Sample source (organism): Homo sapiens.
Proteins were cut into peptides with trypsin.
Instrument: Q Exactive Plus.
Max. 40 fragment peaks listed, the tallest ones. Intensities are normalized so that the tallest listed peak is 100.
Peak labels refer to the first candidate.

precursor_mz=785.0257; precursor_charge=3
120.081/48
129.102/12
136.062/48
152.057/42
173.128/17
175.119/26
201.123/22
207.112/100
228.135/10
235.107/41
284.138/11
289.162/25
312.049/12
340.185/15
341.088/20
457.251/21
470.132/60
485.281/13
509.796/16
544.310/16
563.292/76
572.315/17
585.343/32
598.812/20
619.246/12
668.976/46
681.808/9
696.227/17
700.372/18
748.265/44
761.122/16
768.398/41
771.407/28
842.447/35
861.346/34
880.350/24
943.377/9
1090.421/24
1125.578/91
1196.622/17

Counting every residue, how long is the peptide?
20 amino acid residues.

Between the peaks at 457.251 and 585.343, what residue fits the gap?
It works out to 128.092, which fits lysine (K) (residue mass 128.095).

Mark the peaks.
m/z 175.119: y1 +R
m/z 457.251: y4 +GPQ
m/z 585.343: y5 +K
m/z 700.372: y6 +D
m/z 771.407: y7 +A
m/z 842.447: y8 +A
m/z 1125.578: y10 +PW
m/z 563.292: y10 2+
m/z 1196.622: y11 +A
m/z 598.812: y11 2+
m/z 768.398: y14 2+ +PEL
m/z 668.976: y17 3+ +PY(ph)E
m/z 235.107: b2 +SF
m/z 207.112: a2
m/z 284.138: internal-PW
m/z 340.185: internal-PEL
m/z 341.088: internal-PY(ph)
m/z 470.132: internal-PY(ph)E
m/z 696.227: internal-PY(ph)EPE
m/z 120.081: immonium F

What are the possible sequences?
SFNPY(ph)EPELAPWAADKGPQR
Confidence: 95%
Other possibilities: S(ph)FNPYEPELAPWAADKGPQR, 5%
Positional isomers that this scan does not fully resolve.